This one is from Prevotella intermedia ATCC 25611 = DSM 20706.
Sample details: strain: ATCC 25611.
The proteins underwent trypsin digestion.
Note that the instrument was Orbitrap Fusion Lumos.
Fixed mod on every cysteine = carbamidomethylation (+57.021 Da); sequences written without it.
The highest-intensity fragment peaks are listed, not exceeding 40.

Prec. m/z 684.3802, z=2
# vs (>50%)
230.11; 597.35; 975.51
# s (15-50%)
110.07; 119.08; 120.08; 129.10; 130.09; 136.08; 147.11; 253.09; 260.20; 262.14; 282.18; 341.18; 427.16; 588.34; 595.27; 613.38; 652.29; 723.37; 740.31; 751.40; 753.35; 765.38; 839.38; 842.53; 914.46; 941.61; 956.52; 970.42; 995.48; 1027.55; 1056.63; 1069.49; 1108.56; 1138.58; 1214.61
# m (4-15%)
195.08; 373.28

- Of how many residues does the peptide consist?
  Length: 12 residues.

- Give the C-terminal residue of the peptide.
  Lysine, symbol K.

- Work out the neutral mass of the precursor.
  With 1.00728 as the proton mass, (m/z − 1.00728) × 2 = 1366.746 Da.

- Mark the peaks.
  y1 +K at 147.11; y2 +I at 260.20; y3 +L at 373.28; y7 at 842.53; y8 +V at 941.61; y9 +D at 1056.63; y10++ +H at 597.35; b4 at 427.16; b7 +VNI at 753.35; b9 +IE at 995.48; b10 +L at 1108.56; y1-H2O at 129.10; y1-NH3 at 130.09; y10-H2O++ at 588.34; imm(H) at 110.07

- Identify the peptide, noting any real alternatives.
  SSHDVNIIELIK (confidence 0.99)

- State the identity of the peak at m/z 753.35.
  Ion b7 is the peak at m/z 753.35: the first 7 residues (SSHDVNI), charge 1+.

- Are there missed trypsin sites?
  The peptide contains none.